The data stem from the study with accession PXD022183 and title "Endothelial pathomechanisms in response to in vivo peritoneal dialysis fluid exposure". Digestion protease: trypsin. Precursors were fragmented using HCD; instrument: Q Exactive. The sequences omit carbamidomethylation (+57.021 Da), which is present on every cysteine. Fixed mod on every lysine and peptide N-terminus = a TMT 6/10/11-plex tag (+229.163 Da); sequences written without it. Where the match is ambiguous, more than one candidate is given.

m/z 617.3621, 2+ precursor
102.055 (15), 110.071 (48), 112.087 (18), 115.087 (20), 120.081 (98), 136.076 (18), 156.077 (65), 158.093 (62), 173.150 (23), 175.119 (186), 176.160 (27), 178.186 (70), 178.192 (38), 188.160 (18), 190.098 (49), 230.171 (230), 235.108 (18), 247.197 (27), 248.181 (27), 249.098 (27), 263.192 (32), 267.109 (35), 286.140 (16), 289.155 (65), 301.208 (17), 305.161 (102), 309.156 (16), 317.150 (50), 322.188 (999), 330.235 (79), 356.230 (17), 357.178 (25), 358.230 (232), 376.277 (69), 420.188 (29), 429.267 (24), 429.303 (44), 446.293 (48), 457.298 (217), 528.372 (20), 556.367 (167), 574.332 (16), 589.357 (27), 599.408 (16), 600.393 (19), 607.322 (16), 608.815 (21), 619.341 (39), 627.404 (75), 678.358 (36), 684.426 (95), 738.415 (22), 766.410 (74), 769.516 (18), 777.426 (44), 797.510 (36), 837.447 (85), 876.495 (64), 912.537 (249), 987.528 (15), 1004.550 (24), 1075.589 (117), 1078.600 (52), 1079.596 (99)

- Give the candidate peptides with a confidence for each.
  1. QVVAGLN[Deamidated]FR [99%]

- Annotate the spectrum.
  322.19	y2
912.54	b7
358.23	b1
230.17	whole tag
457.30	b2
175.12	y1
556.37	b3
305.16	y2-NH3
120.08	Imm-F
684.43	b5
330.24	a1
627.40	b4
876.50	y8
158.09	y1-NH3
777.43	y7
429.30	a2
797.51	b6
678.36	y6
420.19	y3-NH3
357.18	int. AGLN[Deamidated]
528.37	a3
769.52	a6
112.09	Imm-R-NH3
607.32	y5
599.41	a4
286.14	int. GLN[Deamidated]

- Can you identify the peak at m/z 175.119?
  m/z 175.119: y1, the last residue (R), charge 1+.